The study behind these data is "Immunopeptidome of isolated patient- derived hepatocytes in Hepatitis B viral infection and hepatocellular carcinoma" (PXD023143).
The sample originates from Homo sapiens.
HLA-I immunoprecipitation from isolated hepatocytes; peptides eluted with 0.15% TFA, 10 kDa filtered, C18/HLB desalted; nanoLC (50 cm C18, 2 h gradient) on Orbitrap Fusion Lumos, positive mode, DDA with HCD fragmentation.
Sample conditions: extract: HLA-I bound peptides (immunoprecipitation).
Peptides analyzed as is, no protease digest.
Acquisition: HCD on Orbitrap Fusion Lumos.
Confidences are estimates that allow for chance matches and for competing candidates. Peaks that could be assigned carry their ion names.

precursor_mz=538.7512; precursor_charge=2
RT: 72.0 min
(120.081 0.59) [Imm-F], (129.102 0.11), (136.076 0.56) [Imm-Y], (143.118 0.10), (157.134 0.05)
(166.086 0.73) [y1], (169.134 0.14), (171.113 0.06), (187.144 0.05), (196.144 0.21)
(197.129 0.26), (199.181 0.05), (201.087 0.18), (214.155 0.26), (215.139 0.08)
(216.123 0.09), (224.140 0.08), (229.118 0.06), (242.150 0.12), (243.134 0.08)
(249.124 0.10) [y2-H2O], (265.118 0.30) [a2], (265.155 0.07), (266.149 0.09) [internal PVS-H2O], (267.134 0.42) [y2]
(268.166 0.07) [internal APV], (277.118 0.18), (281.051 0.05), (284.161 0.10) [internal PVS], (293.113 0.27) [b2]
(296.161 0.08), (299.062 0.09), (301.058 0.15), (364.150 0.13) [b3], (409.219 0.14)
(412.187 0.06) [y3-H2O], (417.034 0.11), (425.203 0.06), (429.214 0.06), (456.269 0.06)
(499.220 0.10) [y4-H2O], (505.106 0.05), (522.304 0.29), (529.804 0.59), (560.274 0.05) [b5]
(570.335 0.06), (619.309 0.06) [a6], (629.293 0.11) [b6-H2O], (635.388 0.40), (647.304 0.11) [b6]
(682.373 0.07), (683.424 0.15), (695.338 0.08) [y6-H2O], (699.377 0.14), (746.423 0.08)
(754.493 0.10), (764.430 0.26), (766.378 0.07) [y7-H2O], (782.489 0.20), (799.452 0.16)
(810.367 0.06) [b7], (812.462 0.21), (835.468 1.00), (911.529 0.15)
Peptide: YEAPVSYTF (prob. 99%)
PTMs: none; Formula: C52H69N9O16; Calculated mass: 1075.4862 Da; Error: +1.5 ppm; Intensity explained: 37%; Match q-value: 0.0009; Protein: Cingulin-like protein 1 (CGNL1, Q0VF96); Organism: Homo sapiens; Measured neutral mass: 1075.488 Da